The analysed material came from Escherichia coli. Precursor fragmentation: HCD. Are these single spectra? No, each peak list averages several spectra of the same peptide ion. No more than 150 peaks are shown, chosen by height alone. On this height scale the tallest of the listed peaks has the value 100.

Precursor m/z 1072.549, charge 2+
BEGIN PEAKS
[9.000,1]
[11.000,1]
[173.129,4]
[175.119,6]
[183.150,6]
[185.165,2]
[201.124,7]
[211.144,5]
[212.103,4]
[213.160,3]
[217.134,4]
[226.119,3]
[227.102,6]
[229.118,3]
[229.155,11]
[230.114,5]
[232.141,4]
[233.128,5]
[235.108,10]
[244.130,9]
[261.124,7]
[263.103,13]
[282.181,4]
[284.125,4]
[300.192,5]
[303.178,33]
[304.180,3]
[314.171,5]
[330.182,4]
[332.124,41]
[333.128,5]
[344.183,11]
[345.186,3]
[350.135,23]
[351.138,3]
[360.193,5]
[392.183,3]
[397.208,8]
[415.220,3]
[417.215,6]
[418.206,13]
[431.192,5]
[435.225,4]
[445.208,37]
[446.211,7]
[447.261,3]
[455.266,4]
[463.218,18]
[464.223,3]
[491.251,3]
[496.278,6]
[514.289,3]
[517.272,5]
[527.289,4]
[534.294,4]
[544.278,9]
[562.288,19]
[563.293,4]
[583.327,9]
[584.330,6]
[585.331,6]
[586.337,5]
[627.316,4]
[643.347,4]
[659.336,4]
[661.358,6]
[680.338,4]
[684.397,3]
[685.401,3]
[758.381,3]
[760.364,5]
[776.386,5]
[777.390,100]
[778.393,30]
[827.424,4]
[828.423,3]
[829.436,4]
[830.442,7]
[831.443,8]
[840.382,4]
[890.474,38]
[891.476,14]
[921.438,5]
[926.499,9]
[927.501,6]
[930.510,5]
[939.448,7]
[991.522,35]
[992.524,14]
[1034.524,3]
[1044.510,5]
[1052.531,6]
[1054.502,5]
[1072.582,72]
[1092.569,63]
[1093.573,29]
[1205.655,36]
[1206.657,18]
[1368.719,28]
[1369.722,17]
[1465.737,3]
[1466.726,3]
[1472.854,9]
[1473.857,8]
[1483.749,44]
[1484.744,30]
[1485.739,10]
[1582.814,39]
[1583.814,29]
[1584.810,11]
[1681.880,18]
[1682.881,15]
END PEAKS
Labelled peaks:
175.119  y1 +R
232.141  y2 +G
303.178  y3 +A
418.206  y4 +D
517.272  y5 +V
680.338  y6 +Y
777.390  y7 +P
890.474  y8 +L
991.522  y9 +T
1092.569  y10 +T
1205.655  y11 +L
1368.719  y12 +Y
1483.749  y13 +D
1582.814  y14 +V
1681.880  y15 +V
263.103  b2 +DF
350.135  b3 +S
463.218  b4 +I
562.288  b5 +V
661.358  b6 +V
776.386  b7 +D
939.448  b8 +Y
1052.531  b9 +L
760.364  y7-NH3
1465.737  y13-H2O
332.124  b3-H2O
445.208  b4-H2O
544.278  b5-H2O
643.347  b6-H2O
758.381  b7-H2O
921.438  b8-H2O
1034.524  b9-H2O
235.108  a2
435.225  a4
534.294  a5
173.129  int. SI-CO
183.150  int. LP-CO
185.165  int. IV-CO
201.124  int. SI
211.144  int. LP
213.160  int. IV
233.128  int. PY-CO
261.124  int. PY
282.181  int. SIV-H2O
300.192  int. SIV
314.171  int. VVD
360.193  int. PYV
392.183  int. DYL
447.261  int. FSIV
491.251  int. VDYL
304.180  y3 M+1
333.128  b3-H2O M+1
351.138  b3 M+1
446.211  b4-H2O M+1
464.223  b4 M+1
563.293  b5 M+1
778.393  y7 M+1
891.476  y8 M+1
992.524  y9 M+1
1093.573  y10 M+1
1206.657  y11 M+1
1369.722  y12 M+1
1466.726  y13-H2O M+1
1484.744  y13 M+1
1485.739  y13 M+2
1583.814  y14 M+1
1584.810  y14 M+2
1682.881  y15 M+1
First choice: DFSIVVDYLTTLPYVDAGR
Estimated confidence: 0.99
Calculated mass: 2143.0837 Da
Intensity explained: 77%
Cleavages seen: 17 of 18